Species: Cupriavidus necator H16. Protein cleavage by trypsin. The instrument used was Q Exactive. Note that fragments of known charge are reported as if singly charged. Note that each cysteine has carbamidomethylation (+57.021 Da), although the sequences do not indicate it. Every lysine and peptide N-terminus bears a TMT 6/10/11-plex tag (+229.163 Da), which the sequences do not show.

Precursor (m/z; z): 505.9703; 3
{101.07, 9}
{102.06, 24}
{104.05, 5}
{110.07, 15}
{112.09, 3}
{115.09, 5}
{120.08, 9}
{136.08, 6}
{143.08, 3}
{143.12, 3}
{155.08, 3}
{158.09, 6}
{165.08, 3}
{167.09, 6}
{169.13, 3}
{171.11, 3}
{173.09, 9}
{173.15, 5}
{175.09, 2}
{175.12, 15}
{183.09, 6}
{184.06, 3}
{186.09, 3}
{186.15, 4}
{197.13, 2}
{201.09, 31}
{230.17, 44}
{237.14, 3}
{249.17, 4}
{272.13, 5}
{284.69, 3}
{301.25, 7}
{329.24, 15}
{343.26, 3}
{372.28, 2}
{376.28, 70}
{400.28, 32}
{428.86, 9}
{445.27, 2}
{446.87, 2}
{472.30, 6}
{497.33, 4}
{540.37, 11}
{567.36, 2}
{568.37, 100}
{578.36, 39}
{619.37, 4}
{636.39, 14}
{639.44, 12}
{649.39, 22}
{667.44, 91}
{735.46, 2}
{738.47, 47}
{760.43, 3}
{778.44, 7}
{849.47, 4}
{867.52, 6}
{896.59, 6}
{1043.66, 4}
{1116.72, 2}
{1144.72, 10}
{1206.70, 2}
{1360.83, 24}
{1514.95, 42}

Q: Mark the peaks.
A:
y1 376.28
y3 578.36
y4 649.39
y5 778.44
y6 849.47
b1 329.24
b2 400.28
b3 497.33
b4 568.37
b5 667.44
b6 738.47
b7 867.52
y5-H2O 760.43
a1 301.25
a2 372.28
a4 540.37
a5 639.44
int. AA-CO 115.09
int. AA 143.08
int. AV-CO 143.12
int. AV 171.11
int. AE-CO 173.09
int. AE 201.09
int. AEA 272.13
immonium E 102.06
immonium M 104.05
whole tag 230.17

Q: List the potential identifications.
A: VAPAVAEAAMK (0.99)

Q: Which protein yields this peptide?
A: Malic enzyme (NAD-binding) (maeA, Q0K6Z3), residues 407 to 417.

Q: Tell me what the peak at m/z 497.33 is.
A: That peak, m/z 497.33, is b3: the first 3 residues (VAP), charge 1+.

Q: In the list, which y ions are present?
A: y1, y3, y4, y5 and y6.